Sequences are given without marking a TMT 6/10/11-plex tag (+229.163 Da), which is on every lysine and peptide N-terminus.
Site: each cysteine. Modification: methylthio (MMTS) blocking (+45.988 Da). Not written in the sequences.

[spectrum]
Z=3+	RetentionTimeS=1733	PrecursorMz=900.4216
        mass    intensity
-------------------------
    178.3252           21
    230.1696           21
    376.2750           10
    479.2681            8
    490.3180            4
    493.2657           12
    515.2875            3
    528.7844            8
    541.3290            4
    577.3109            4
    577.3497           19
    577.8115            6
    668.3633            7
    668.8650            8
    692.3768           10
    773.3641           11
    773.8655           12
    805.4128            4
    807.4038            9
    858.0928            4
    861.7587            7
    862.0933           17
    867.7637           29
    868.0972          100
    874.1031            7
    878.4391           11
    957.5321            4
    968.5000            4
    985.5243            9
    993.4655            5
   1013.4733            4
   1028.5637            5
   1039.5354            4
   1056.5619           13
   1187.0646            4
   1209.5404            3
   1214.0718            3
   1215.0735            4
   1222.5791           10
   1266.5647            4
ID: TARPNSEAPLS[Phospho]GSEDADDSNK - very high
Elemental formula: C101[13C]8H178N29[15N]2O46P
Theoretical neutral mass: 2698.2489 Da
Matched intensity: 55%
Cleavages seen: 12 of 20
Order not shown by the fragments: T1-E7, L10-S11, S13-E14
Marked peaks:
- cleaved tag, 230.17
- y1, 376.28
- y2, 490.32
- b7^2, 493.27
- b8^2, 528.78
- b3-17, 541.33
- b9^2, 577.31
- y3, 577.35
- b9^2 isotope, 577.81
- b11-98^2, 668.36
- b11-98^2 isotope, 668.87
- y4, 692.38
- y13-98^2, 773.36
- y13-98^2 isotope, 773.87
- y5, 807.40
- parent-98^3, 867.76
- y6, 878.44
- a7, 957.53
- b7-17, 968.50
- b7, 985.52
- y7, 993.47
- a8, 1028.56
- b8-17, 1039.54
- b8, 1056.56
- y9, 1209.54
- y10, 1266.56

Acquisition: The sample was taken from Mus musculus. Recorded for this sample: strain: C57BL/6J; material: quadriceps muscle; extract: TiO2 phosphopeptide enrichment (acetyl-lysine flow-through); sex: female; mixed groups: young, aged, aged + Corylin, pooled reference. Digestion: trypsin. The measurements were made on Orbitrap Fusion Lumos.